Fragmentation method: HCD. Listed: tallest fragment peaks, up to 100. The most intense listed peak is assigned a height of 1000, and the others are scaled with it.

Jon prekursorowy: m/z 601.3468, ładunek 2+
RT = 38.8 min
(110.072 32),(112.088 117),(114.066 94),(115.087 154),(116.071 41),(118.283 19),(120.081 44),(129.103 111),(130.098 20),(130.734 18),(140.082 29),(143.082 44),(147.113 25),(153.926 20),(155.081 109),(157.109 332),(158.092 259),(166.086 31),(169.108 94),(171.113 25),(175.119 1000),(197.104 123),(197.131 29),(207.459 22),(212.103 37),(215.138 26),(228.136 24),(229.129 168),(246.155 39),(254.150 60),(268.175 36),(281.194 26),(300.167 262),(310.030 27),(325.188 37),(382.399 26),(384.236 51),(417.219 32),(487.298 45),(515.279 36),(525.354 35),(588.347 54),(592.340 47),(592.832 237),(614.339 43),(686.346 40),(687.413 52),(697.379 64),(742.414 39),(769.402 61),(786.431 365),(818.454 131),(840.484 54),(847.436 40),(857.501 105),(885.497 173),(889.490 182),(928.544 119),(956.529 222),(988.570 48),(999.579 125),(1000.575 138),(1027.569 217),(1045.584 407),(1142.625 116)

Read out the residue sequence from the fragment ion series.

The precursor's neutral mass is 1200.679 Da, given m/z 601.3468 and charge 2+.

y series read C-terminus first; origin at water plus a proton (19.018):
y1 175.119: +156.101 = R
y2 246.155: +71.036 = A
y? 487.298: +241.143 = a gap that may be L/I + Q (this step gives no order)
y? 588.347: +101.049 = T
y? 687.413: +99.066 = V
y? 818.454: +131.041 = M
y? 889.490: +71.036 = A
y? 988.570: +99.080 = V
y? 1045.584: +57.014 = G
MH+ exceeds the last y ion by 156.10, corresponding to R

b series (read from the N-terminus; start 1.007, a proton):
b? 384.236: +383.229 = residues not identified by this step
b? 515.279: +131.043 = M
b? 614.339: +99.060 = V
b? 786.431: +172.092 = a gap that may be A + T (this step gives no order)
b? 885.497: +99.066 = V
b? 956.529: +71.032 = A
b? 1027.569: +71.040 = A
From the final b ion to the whole peptide (MH+ minus water): 156.11 = R

The complement of y 487.298 lies 71.04 from b 786.431: A

Answer: the peptide is RGVAMVTAVAAR, with calculated mass 1200.676 Da.

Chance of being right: 99%
Ions assigned: 175.119: y1, 1045.584: y11, 786.431: b8, 157.109: y1-H2O, 300.167: y3-NH3, 158.092: y1-NH3, 592.832: parent-NH3 2+, 956.529: b10, 1027.569: b11, 889.490: y9, 885.497: b9, 229.129: y2-NH3, 115.087: internal-AA-CO, 1000.575: a11 13C, 818.454: y8, 999.579: a11, 197.104: b2-NH3, 928.544: a10, 112.088: imm R-NH3, 857.501: a9, 697.379: b7-H2O, 769.402: b8-NH3, 588.347: y6, 687.413: y7, 384.236: b4, 988.570: y10, 592.340: parent-H2O 2+, 487.298: y5, 143.082: internal-AA, 614.339: b6, 246.155: y2, 515.279: b5, 171.113: internal-VA, 228.136: internal-GVA